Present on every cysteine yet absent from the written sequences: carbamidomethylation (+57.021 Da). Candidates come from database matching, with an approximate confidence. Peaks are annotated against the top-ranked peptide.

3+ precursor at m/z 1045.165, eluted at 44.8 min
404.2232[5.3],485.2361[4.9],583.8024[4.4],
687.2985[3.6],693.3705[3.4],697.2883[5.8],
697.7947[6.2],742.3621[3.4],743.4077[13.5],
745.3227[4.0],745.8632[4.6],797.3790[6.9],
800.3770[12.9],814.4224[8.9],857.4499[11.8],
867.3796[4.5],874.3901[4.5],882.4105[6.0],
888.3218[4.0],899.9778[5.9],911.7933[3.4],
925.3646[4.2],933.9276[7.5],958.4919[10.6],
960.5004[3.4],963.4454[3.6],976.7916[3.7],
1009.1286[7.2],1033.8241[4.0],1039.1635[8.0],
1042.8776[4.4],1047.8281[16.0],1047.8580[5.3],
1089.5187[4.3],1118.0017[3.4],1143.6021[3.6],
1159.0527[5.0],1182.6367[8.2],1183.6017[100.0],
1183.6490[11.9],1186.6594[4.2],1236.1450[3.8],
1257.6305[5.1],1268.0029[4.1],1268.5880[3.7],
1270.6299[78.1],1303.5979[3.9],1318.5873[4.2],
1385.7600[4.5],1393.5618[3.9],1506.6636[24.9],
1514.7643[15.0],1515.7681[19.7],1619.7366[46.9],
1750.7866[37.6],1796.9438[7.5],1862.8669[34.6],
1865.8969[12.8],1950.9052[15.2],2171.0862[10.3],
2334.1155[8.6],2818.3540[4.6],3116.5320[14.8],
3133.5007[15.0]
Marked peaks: y3 at 404.2232, y6 at 743.4077, y7 at 857.4499, y8 at 958.4919, y11 at 1183.6017, y12 at 1270.6299, y14 at 1514.7643, y15^2+ at 814.4224, y20 at 2171.0862, y21 at 2334.1155, b5 at 485.2361, b7 at 687.2985, b8 at 800.3770, b9 at 963.4454, b13 at 1393.5618, b14 at 1506.6636, b15 at 1619.7366, b16 at 1750.7866, b18 at 1950.9052, y11-NH3^2+ at 583.8024, y21-NH3^2+ at 1159.0527, prec-H2O^3+ at 1039.1635, prec at 3133.5007, y14 isotope at 1515.7681
Proposed sequence: STQPASDIYEDEGILMISPGATNPELTQR
Chance of being right: 0.99
Modifications: none; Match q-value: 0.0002; Neutral mass: 3132.473 Da

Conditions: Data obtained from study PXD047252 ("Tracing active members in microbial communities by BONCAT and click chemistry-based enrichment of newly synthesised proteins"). Species listed for the study: Saccharomyces cerevisiae and Escherichia coli str. K-12 substr. W3110. Sample conditions: extract: newly synthesised protein eluate (amino acid-blocked streptavidin beads). The enzyme used for digestion was trypsin. MS used: Bruker Daltonics timsTOF series.